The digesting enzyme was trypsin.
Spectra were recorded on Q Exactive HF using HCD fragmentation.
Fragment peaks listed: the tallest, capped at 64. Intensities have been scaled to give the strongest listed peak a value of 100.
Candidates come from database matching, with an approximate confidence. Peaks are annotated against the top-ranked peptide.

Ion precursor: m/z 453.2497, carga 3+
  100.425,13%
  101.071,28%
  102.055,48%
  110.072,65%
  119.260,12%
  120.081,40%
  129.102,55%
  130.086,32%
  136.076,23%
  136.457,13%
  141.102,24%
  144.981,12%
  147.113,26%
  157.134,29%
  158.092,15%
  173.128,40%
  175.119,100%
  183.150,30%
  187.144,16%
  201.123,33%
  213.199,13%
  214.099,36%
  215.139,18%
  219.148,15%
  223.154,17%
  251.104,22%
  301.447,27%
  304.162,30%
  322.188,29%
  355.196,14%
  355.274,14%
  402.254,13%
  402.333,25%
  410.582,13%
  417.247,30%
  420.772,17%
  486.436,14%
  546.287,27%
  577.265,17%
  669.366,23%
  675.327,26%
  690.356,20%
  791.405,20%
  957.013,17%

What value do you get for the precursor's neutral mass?
The value is 1356.727 Da, the product of (m/z − 1.00728) and 3.

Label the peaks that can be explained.
101.071 → Q immonium
102.055 → E immonium
158.092 → y1-NH3
175.119 → y1
304.162 → y2
355.274 → b3
417.247 → y3
546.287 → y4
675.327 → y5

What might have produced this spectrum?
KLLAEQEELER (confidence 0.99)

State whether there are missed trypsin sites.
Missed cleavages: 1; C-terminal to K1.